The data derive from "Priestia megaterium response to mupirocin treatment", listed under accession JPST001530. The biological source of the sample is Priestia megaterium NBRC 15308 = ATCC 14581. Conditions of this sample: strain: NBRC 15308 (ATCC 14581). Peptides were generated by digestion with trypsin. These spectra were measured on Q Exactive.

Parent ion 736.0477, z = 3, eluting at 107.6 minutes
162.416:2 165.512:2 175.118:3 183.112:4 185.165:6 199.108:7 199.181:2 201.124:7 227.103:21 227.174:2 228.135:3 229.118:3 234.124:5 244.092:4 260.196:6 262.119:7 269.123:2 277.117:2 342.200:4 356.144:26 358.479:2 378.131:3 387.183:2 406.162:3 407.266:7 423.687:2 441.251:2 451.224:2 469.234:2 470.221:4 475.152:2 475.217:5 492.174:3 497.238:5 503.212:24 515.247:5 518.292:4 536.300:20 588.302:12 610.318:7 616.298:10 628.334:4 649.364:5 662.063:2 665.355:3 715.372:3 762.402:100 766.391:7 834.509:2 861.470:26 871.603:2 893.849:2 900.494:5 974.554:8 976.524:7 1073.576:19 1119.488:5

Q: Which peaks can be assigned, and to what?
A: y2 +LK (260.196) | y3 +F (407.266) | y4 +E (536.300) | y5 +E (665.355) | y6 +P (762.402) | y7 +V (861.470) | y8 +I (974.554) | b5 (515.247) | b6 +L (628.334) | b10 (1119.488) | y4-H2O (518.292) | b3-H2O (269.123) | b5-H2O (497.238) | b6-H2O (610.318) | internal PE-CO (199.108) | internal LL-CO (199.181) | internal DL-CO (201.124) | internal PE (227.103) | internal LL (227.174) | internal LN (228.135) | internal DL (229.118) | internal NF-CO (234.124) | internal QD (244.092) | internal NF (262.119) | internal EF (277.117) | internal DLL (342.200) | internal PEE (356.144) | internal FDD (378.131) | internal EEF (406.162) | internal NFDD (492.174) | internal PEEF (503.212) | internal PEEFL (616.298)

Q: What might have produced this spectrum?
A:
1. GTQDLLNFDDIIVPEEFLK: 0.99

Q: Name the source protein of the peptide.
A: Putative plasmid stability protein (BG04_5718, A0A0B6B0I0), residues 184 to 202.

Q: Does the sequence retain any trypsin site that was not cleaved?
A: None.